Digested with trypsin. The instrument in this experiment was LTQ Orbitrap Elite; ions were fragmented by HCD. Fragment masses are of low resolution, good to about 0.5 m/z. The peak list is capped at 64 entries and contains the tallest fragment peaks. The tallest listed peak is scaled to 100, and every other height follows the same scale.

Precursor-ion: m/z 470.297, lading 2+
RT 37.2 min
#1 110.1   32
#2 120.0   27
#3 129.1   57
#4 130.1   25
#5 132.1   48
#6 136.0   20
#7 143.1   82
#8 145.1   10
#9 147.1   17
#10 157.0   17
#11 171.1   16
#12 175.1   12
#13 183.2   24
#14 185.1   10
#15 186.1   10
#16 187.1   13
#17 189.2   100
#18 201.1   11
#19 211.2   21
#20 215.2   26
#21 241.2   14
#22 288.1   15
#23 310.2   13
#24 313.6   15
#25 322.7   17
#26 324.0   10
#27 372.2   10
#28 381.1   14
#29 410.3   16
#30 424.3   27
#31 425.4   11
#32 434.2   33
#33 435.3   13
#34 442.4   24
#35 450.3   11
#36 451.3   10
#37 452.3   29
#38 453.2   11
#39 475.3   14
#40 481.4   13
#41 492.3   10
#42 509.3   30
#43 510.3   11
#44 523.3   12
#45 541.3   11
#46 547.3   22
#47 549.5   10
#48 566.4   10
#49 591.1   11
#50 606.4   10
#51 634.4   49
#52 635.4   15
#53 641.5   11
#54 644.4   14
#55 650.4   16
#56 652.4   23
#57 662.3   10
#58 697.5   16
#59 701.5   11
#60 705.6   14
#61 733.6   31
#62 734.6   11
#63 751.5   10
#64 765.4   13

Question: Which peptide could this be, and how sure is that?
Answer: EIKAPLVGI
Estimated confidence: 0.99

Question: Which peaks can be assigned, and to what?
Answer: 132.1 (y1+) | 189.2 (y2+) | 288.1 (y3+) | 697.5 (y7+) | 442.4 (b4+) | 652.4 (b6+) | 751.5 (b7+) | 171.1 (y2-H2O+) | 634.4 (b6-H2O+) | 733.6 (b7-H2O+) | 215.2 (a2+) | 734.6 (b7-H2O+ isotope)

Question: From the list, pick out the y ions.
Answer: y1, y2, y3 and y7.

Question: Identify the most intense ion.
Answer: mz=189.2; ion=y2+; description=the last 2 residues (GI), charge 1+